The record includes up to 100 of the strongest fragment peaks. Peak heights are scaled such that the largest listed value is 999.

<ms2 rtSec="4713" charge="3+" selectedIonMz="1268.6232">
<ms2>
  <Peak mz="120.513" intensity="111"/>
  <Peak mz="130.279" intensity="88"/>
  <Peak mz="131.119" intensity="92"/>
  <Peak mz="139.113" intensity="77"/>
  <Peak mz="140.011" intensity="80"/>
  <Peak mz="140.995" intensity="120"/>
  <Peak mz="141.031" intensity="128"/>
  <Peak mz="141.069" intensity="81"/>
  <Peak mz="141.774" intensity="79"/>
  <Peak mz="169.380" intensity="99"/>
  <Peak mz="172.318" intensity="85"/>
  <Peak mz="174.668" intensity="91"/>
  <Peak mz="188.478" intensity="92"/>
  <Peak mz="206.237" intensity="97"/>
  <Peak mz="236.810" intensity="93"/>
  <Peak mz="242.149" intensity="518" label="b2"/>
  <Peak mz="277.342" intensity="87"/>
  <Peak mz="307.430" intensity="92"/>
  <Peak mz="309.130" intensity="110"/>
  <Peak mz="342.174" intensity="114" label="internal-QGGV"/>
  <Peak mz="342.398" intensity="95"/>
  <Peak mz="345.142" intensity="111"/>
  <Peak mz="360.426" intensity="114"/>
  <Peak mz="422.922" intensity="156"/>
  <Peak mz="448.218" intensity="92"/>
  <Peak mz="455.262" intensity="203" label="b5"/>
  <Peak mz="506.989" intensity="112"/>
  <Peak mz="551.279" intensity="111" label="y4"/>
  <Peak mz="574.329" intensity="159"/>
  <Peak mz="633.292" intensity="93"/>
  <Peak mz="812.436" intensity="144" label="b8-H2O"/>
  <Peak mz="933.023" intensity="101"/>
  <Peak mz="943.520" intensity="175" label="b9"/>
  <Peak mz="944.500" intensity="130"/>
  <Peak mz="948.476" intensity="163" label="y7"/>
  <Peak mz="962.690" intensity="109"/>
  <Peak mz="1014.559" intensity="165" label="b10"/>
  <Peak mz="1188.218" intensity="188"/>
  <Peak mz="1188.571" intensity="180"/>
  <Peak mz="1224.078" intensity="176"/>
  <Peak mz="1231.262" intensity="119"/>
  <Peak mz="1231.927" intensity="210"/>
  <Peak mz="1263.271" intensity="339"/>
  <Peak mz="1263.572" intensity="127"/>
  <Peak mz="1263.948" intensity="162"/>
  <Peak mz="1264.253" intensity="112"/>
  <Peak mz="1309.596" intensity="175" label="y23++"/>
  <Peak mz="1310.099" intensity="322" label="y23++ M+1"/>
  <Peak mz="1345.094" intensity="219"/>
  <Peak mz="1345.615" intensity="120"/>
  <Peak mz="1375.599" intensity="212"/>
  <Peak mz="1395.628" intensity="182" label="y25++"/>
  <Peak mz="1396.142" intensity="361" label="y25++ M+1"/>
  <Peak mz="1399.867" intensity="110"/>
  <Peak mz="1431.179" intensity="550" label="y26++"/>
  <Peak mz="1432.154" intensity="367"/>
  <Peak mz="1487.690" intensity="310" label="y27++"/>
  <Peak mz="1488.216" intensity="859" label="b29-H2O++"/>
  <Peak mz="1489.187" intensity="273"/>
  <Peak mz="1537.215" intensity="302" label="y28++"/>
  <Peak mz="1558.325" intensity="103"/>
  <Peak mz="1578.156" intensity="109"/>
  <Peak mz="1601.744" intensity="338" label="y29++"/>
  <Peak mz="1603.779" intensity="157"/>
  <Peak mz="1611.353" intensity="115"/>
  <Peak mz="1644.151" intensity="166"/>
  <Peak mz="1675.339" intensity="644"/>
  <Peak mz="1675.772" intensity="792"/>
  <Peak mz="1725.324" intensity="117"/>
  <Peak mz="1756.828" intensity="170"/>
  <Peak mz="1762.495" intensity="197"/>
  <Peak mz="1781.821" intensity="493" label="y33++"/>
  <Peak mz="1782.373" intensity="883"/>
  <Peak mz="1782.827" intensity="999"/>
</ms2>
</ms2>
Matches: {"IQGGVFEVLATAGDTHLGGEDFDNALVEHFIQEFK": "highly likely"}
PTMs: none | Molecular formula: C172H255N43O55 | Monoisotopic mass: 3802.8479 Da | Error: -0.0 ppm | Intensity explained: 35% | Bond coverage: 10 of 34 | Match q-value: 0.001 | Measured neutral mass: 3802.848 Da

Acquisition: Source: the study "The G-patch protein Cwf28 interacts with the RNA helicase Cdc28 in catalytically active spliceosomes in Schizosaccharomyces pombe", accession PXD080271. Origin (species): Schizosaccharomyces pombe. Peptides were produced with trypsin as the protease. Run on LTQ Orbitrap Elite, fragmented with HCD.